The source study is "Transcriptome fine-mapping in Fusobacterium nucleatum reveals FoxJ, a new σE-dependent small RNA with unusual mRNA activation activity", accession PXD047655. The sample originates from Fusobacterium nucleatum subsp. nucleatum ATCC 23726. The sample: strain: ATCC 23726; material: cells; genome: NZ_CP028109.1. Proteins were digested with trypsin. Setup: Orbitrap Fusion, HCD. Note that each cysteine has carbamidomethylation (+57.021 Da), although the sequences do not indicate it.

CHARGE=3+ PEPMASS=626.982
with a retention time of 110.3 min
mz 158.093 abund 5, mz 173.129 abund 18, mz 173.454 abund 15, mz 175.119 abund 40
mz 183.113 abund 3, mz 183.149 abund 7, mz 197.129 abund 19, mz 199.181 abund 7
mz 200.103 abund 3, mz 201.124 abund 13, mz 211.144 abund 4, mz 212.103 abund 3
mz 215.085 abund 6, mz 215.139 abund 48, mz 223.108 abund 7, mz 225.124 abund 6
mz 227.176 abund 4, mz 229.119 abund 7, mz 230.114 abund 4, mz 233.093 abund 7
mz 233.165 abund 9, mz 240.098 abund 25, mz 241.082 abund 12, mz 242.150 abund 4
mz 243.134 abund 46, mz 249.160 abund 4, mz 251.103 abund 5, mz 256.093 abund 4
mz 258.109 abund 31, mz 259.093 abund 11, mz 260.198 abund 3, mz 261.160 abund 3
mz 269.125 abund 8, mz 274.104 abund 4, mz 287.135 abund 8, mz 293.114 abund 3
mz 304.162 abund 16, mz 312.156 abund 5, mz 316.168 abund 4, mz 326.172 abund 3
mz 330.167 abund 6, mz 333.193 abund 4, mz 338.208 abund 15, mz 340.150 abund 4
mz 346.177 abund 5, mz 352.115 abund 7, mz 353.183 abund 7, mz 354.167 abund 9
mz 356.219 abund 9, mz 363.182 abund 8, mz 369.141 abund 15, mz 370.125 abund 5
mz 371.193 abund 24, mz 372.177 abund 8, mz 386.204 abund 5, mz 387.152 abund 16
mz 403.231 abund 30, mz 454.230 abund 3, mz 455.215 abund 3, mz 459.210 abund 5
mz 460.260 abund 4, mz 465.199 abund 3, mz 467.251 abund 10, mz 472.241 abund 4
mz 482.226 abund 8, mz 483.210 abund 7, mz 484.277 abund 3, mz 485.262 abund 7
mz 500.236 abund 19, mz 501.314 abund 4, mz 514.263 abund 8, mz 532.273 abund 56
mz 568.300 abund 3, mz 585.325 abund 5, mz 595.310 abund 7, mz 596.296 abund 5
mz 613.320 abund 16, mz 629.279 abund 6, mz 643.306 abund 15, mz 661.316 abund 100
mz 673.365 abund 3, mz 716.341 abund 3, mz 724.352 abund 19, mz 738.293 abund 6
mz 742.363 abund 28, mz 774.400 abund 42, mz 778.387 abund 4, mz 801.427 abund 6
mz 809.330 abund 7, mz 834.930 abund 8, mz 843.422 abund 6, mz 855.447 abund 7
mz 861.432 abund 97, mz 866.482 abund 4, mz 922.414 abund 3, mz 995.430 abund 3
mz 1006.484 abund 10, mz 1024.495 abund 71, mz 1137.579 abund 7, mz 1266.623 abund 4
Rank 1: EILEQEIYSLEEVER - 99%
Formula: C82H131N19O31
Bond coverage: 13 of 14
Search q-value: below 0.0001
From protein: Sigma-54 interaction domain protein (atoC, D5RBS7)
Position in protein: 407-421
Organism: Fusobacterium nucleatum
Observed mass: 1877.924 Da
Order taken from the database: E1-I2
Matched peaks: 158.093 = y1-NH3+; 173.129 = internal-SL-CO; 175.119 = y1+; 183.113 = internal-SL-H2O; 199.181 = internal-IL-CO; 201.124 = internal-SL; 215.139 = a2+; 223.108 = internal-YS-CO; 225.124 = b2-H2O+; 227.176 = internal-IL; 229.119 = internal-EV; 230.114 = internal-EQ-CO; 233.093 = internal-YS-H2O; 240.098 = internal-EQ-H2O; 241.082 = internal-EE-H2O; 243.134 = b2+; 251.103 = internal-YS; 258.109 = internal-EQ; 259.093 = internal-EE; 287.135 = y2-NH3+; 304.162 = y2+; 312.156 = internal-SLE-H2O; 330.167 = internal-SLE; 338.208 = b3-H2O+; 353.183 = internal-LEQ-H2O; 354.167 = internal-LEE-H2O; 356.219 = b3+; 369.141 = internal-EQE-H2O; 371.193 = internal-LEQ; 372.177 = internal-LEE; 386.204 = y3-NH3+; 387.152 = internal-EQE; 403.231 = y3+; 459.210 = internal-SLEE; 467.251 = b4-H2O+; 484.277 = internal-ILEQ; 485.262 = b4+; 500.236 = internal-LEQE; 514.263 = y4-H2O+; 532.273 = y4+; 585.325 = a5+; 595.310 = b5-H2O+; 596.296 = b5-NH3+; 613.320 = b5+; 643.306 = y5-H2O+; 661.316 = y5+; 724.352 = b6-H2O+; 742.363 = b6+; 774.400 = y6+; 843.422 = y7-H2O+; 855.447 = b7+; 861.432 = y7+; 1006.484 = y8-H2O+; 1024.495 = y8+; 1137.579 = y9+; 1266.623 = y10+